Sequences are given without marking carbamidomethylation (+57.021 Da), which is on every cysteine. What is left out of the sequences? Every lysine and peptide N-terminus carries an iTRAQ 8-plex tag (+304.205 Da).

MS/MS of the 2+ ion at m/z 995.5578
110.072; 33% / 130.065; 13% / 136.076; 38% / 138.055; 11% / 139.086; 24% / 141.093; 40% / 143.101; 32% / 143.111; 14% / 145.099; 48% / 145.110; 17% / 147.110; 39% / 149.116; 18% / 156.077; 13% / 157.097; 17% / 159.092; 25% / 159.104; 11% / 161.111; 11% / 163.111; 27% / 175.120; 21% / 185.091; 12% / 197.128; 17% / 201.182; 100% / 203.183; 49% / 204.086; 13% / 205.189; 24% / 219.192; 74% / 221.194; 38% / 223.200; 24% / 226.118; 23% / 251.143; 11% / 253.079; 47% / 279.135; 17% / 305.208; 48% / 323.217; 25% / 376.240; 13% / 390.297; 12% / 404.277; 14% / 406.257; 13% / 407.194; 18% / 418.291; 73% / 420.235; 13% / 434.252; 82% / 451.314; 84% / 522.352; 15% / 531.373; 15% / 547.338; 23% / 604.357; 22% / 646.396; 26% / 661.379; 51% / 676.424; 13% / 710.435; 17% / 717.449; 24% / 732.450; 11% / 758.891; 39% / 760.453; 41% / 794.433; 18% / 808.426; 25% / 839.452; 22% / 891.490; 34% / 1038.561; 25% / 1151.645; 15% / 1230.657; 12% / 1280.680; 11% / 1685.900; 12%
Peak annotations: 451.314 = y1 | 522.352 = y2 | 710.435 = y4 | 1230.657 = y8 | 434.252 = b1 | 547.338 = b2 | 661.379 = b3 | 760.453 = b4 | 891.490 = b5 | 1038.561 = b6 | 1151.645 = b7 | 1280.680 = b8 | 406.257 = a1 | 732.450 = a4
Potential peptides:
#1 ELNVMFIETSAK, firm
Mods: only the fixed ones; Calculated monoisotopic mass: 1989.1066 Da; Precursor mass error: -2.8 ppm; Bond coverage: 10 of 11; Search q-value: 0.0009; Precursor neutral mass: 1989.101 Da; Stretches of unproven order: T9-S10

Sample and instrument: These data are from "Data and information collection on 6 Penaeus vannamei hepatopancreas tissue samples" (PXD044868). The specimen is from Penaeus vannamei. Sample details: material: hepatopancreas; treatment: white spot syndrome virus infection; time: 12 h post infection. Cleavage enzyme: trypsin. Data acquired on Q Exactive HF.